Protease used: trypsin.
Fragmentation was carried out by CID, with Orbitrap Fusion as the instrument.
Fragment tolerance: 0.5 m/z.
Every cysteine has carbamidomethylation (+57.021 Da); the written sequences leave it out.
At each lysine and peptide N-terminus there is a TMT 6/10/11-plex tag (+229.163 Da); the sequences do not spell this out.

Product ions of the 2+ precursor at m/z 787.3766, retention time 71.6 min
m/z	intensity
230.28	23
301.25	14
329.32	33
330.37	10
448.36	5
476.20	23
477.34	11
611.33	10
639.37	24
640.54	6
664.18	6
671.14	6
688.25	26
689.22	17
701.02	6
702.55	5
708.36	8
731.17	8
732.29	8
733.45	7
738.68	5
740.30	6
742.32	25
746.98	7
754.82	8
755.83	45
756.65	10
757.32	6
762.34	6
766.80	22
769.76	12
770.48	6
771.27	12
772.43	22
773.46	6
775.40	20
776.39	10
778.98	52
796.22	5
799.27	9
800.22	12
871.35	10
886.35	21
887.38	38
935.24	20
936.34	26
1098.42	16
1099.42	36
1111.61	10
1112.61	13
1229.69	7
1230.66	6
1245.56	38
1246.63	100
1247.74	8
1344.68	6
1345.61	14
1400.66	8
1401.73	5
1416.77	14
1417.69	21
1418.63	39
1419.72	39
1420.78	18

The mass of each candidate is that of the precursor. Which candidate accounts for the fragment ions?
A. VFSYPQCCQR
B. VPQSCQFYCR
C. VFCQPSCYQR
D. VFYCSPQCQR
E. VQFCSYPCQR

Answer D: VFYCSPQCQR.

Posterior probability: 0.99
Peak annotations:
688.25	y5
775.40	y6
935.24	y7
1098.42	y8
1245.56	y9
329.32	b1
476.20	b2
639.37	b3
799.27	b4
886.35	b5
1111.61	b7
671.14	y5-NH3
757.32	y6-H2O
301.25	a1
448.36	a2
611.33	a3
771.27	a4
640.54	b3 iso1
776.39	y6 iso1